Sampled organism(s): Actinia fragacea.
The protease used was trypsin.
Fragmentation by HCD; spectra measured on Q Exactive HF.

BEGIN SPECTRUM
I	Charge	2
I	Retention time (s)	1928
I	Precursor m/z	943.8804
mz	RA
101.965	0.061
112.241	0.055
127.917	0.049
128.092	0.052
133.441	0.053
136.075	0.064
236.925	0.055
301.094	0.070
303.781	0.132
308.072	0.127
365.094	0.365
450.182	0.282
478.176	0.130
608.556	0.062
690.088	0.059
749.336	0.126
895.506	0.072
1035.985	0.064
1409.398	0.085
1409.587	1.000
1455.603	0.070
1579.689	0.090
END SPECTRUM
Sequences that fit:
1) C(+57.02)M(+15.99)GIPC(+57.02)STNTPC(+57.02)GPYR, probable, 90%
Elemental formula: C75H119N23O26S4
Monoisotopic mass: 1885.7579 Da
Precursor error: -6.2 ppm
Bond coverage: 4 of 15
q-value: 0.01
Measured neutral mass: 1885.746 Da
Residues whose order the peaks leave open: C1-M2, P5-T10, P11-R16
Fragment assignments:
| m/z | ion |
|---|---|
| 136.075 | immonium Y |
| 301.094 | b(3)-CH4SO |
| 308.072 | b(2) |
| 365.094 | b(3) |
| 450.182 | a(4) |
| 478.176 | b(4) |
| 749.336 | y(6) |
| 1409.587 | y(12) |
| 1579.689 | y(14) |